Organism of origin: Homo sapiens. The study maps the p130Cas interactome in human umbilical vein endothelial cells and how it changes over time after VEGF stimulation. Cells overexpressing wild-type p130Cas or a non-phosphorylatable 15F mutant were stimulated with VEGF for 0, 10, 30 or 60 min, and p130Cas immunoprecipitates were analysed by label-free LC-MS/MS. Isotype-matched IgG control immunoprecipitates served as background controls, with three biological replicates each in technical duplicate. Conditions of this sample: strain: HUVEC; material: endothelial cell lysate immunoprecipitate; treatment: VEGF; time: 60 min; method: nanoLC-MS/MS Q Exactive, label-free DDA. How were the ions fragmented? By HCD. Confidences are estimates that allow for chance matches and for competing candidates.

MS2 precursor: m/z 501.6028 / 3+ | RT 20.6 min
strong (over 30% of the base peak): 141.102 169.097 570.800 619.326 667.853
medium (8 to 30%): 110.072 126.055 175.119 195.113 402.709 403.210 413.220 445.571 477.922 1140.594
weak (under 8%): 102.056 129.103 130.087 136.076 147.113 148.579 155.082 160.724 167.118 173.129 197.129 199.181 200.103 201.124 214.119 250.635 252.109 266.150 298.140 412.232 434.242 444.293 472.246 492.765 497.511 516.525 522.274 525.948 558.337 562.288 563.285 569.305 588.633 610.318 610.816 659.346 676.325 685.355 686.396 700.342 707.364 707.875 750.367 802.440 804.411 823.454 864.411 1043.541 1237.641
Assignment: APPPPGYHQNGVIR
Chance of being right: 99%
PTMs: none; Monoisotopic mass: 1501.7790 Da; Intensity explained: 76%; Bonds covered: 10 of 13; Measured neutral mass: 1501.787 Da; Order taken from the database: G6-Y7, G11-I13
Peak identities: y11(2+) 619.326, y12(2+) 667.853, a2 141.102, y10(2+) 570.800, b2 169.097, y10 1140.594, y12(3+) 445.571, y13(3+) 477.922, H immonium 110.072, PP internal 195.113, y11(3+) 413.220, y1 175.119, PP-28 internal 167.118, y6 686.396, y7 823.454, y5 558.337, b3 266.150, y7(2+) 412.232, y11-17(2+) 610.816, y9 1043.541, y9(2+) 522.274, y10-17(2+) 562.288, y11 1237.641, PG internal 155.082, y12-17(2+) 659.346, y4 444.293, Y immonium 136.076